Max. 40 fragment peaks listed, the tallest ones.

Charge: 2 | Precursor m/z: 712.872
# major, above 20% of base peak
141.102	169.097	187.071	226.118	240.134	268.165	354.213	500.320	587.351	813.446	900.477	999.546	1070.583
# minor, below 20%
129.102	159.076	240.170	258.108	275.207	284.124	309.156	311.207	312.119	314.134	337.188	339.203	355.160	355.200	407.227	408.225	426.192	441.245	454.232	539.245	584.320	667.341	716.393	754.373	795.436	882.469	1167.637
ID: ADAPAVSPESPQKK 0.99
Modified residues: none
Calculated monoisotopic mass: 1423.7307 Da
Intensity explained: 90%
Bond coverage: 10 of 13
Neutral mass: 1423.729 Da
Order taken from the database: A1-D2, P11-Q12
Fragment assignments:
m/z 900.477: y8
m/z 813.446: y7
m/z 169.097: internal AP
m/z 500.320: y4
m/z 587.351: y5
m/z 999.546: y9
m/z 354.213: internal PQK
m/z 141.102: internal AP-CO
m/z 1070.583: y10
m/z 268.165: internal PAV
m/z 226.118: internal PQ
m/z 240.134: internal APA
m/z 187.071: b2
m/z 1167.637: y11
m/z 355.160: b4
m/z 584.320: y11^2
m/z 275.207: y2
m/z 667.341: internal PESPQK
m/z 355.200: internal PAVS
m/z 258.108: b3
m/z 314.134: internal SPE
m/z 129.102: y1-H2O
m/z 284.124: internal DAP
m/z 882.469: y8-H2O
m/z 407.227: y7^2
m/z 441.245: internal SPQK
m/z 795.436: y7-H2O
m/z 339.203: internal APAV
m/z 539.245: internal PESPQ
m/z 159.076: a2
m/z 716.393: y6

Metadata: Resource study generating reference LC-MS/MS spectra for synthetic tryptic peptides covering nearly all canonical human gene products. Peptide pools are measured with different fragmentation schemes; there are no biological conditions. Conditions of this sample: run type: standard. Fragmentation was carried out by HCD. No biological sample was used; the peptides were synthesised.